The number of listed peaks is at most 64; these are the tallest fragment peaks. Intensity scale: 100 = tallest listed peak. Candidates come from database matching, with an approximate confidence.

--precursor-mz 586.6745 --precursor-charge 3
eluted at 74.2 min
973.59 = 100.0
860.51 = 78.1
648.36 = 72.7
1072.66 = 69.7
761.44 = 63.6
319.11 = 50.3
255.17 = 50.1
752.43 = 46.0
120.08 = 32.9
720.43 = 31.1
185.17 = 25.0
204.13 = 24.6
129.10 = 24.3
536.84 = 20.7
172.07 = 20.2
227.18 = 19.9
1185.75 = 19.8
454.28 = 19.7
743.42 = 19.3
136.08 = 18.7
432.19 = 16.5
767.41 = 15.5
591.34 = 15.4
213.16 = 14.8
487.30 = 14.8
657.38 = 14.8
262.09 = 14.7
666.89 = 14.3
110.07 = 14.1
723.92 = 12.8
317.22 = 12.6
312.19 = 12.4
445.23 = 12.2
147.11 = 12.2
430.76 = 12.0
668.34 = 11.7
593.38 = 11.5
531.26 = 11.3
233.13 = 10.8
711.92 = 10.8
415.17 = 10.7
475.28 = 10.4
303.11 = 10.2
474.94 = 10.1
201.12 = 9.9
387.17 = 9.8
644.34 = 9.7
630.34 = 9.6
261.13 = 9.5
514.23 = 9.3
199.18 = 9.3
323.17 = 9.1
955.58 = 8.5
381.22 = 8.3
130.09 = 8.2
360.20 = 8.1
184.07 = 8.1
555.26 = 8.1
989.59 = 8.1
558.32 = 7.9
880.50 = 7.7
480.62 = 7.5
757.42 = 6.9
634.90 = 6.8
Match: [+27.9949]-LLGNM[+15.9949]IVIVLGHHLGK, 0.35
Observed mass: 1757.002 Da
Labelled peaks:
973.59 = 100.0 y9
860.51 = 78.1 y8
648.36 = 72.7 y6
1072.66 = 69.7 y10
761.44 = 63.6 y7
319.11 = 50.3 internal-GNM[+15.9949]
255.17 = 50.1 b2
752.43 = 46.0 y14²⁺
120.08 = 32.9 none
720.43 = 31.1 y14-CH4SO²⁺
185.17 = 25.0 internal-IV-CO
204.13 = 24.6 y2
129.10 = 24.3 y1-H2O
536.84 = 20.7 y10²⁺
172.07 = 20.2 internal-GN
227.18 = 19.9 a2
1185.75 = 19.8 y11
454.28 = 19.7 y4
743.42 = 19.3 none
136.08 = 18.7 none
432.19 = 16.5 internal-LGNM[+15.9949]
767.41 = 15.5 b7-H2O
591.34 = 15.4 y5
213.16 = 14.8 internal-IV
487.30 = 14.8 y9²⁺
657.38 = 14.8 none
262.09 = 14.7 internal-NM[+15.9949]
666.89 = 14.3 y12²⁺
110.07 = 14.1 H immonium
723.92 = 12.8 y13²⁺
317.22 = 12.6 y3
312.19 = 12.4 b3
445.23 = 12.2 internal-LGHH
147.11 = 12.2 y1
430.76 = 12.0 y8²⁺
668.34 = 11.7 b6-H2O
593.38 = 11.5 y11²⁺
531.26 = 11.3 none
233.13 = 10.8 internal-M[+15.9949]I-CO
711.92 = 10.8 none
415.17 = 10.7 none
475.28 = 10.4 none
303.11 = 10.2 none
474.94 = 10.1 none
201.12 = 9.9 none
387.17 = 9.8 none
644.34 = 9.7 none
630.34 = 9.6 none
261.13 = 9.5 internal-M[+15.9949]I
514.23 = 9.3 none
199.18 = 9.3 none
323.17 = 9.1 none
955.58 = 8.5 none
381.22 = 8.3 y7²⁺
130.09 = 8.2 y1-NH3
360.20 = 8.1 internal-M[+15.9949]IV
184.07 = 8.1 none
555.26 = 8.1 b5-H2O
989.59 = 8.1 none
558.32 = 7.9 none
880.50 = 7.7 b8-H2O
480.62 = 7.5 none
757.42 = 6.9 none
634.90 = 6.8 y12-CH4SO²⁺

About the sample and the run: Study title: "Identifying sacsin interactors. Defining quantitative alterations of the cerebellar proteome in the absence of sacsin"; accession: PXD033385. Species listed for the study: Homo sapiens and Mus musculus. Protease for the digest: trypsin. Precursors were fragmented using HCD.